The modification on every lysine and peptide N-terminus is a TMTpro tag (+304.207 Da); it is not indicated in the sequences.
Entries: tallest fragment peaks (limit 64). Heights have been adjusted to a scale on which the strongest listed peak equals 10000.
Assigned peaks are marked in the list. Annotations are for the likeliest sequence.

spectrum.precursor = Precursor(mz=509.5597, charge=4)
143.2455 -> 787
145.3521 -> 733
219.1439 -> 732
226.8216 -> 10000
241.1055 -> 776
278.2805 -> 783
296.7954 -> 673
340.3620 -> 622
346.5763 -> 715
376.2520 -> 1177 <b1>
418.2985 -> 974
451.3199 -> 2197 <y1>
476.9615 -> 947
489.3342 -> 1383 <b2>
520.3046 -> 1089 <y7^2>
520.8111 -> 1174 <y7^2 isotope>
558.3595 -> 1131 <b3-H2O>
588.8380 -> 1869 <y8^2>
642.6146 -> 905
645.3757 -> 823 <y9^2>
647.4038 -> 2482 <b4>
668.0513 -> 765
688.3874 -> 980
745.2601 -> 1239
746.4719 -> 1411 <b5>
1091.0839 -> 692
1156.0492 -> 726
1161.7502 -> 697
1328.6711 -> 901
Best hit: AISAVIHGLEGPIK with a sodium ion in place of a proton (+21.982 Da); the site is not settled, probability 0.90
Species: Bdellovibrio bacteriovorus
Neutral mass: 2034.210 Da

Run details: The protein sample was treated with trypsin for digestion. Data acquired on Orbitrap Fusion Lumos.